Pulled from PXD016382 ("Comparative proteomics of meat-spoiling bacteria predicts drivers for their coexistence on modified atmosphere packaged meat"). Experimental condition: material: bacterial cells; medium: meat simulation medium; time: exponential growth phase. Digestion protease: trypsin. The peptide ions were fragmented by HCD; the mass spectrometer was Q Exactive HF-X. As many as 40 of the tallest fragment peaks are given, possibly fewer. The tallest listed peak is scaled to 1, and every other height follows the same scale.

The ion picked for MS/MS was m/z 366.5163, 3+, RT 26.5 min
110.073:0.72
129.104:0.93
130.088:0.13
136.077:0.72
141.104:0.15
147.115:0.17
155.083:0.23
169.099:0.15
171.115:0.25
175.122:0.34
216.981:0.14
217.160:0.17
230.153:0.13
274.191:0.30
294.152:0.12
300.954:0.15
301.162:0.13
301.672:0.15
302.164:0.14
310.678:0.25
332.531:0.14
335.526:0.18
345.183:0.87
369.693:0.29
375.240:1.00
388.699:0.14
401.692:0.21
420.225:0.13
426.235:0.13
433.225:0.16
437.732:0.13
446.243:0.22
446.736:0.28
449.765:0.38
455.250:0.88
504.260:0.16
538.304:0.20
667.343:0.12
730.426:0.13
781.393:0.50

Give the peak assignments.
y1 +K (147.115), y2 +M[Oxidation] (294.152), y6++ (401.692), b4 (433.225), b5 +A (504.260), y1-H2O (129.104), y1-NH3 (130.088), y2-CH4SO (230.153), y6-CH4SO++ (369.693), a2 (155.083), precursor-CH4SO+++ (345.183), imm H (110.073), imm Y (136.077)

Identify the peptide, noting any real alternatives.
[Gln->pyro-Glu]-QALHAYHM[Oxidation]K [99%]

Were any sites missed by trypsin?
None.

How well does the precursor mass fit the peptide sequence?
Expected m/z 366.5114; deviation +13.3 ppm.

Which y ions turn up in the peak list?
y1, y2 and y6.

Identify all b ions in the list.
b4 and b5.